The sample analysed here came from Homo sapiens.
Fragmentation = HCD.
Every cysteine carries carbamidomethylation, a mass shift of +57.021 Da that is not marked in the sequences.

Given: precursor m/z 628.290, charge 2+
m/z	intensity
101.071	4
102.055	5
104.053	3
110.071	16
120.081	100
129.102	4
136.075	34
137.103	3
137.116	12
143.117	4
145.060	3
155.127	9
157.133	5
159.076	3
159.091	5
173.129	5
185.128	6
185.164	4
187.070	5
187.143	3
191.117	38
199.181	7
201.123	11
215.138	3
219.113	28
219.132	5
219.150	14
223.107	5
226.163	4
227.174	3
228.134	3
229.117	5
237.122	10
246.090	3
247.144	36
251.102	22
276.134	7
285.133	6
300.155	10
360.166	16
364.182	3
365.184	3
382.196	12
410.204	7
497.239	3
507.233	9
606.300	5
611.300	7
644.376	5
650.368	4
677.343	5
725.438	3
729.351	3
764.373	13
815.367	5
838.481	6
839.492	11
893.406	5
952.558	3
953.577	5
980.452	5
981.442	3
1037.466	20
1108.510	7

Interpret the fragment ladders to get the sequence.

At charge 2+, a precursor m/z of 628.290 gives a neutral mass of 1254.565 Da.

y series | from C-terminus | start H2O + H+ (19.018):
y2 223.107: +204.089 = a gap that could be F + G
y3 360.166: +137.059 = H
y4 507.233: +147.067 = F
y5 606.300: +99.067 = V
y6 677.343: +71.043 = A
y7 764.373: +87.030 = S
y8 893.406: +129.033 = E
y9 980.452: +87.046 = S
y10 1037.466: +57.014 = G
y11 1108.510: +71.044 = A
Taking the last y ion from MH+ leaves 147.06 = F

The b-ion series, read from the N-terminus, with a start of 1.007 (one proton):
b2 219.113: +218.106 = a gap that could be A + F
b3 276.134: +57.021 = G

Together the steps give FAGSESAVFH<gap 204.089>, with each open stretch written as its mass.

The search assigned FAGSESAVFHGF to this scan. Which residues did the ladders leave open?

Gap 204.089 -> GF (204.090)
Its calculated mass is 1254.567 Da, and the precursor gives 1254.565.

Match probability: 0.99
Explained peaks: y2 223.107 | y3 360.166 | y4 507.233 | y5 606.300 | y6 677.343 | y7 764.373 | y8 893.406 | y9 980.452 | y10 1037.466 | y11 1108.510 | b2 219.113 | b3 276.134 | a2 191.117 | int. GS 145.060 | int. SA 159.076 | int. VF-CO 219.150 | int. VF 247.144 | int. FH 285.133 | Imm-E 102.055 | Imm-H 110.071 | Imm-F 120.081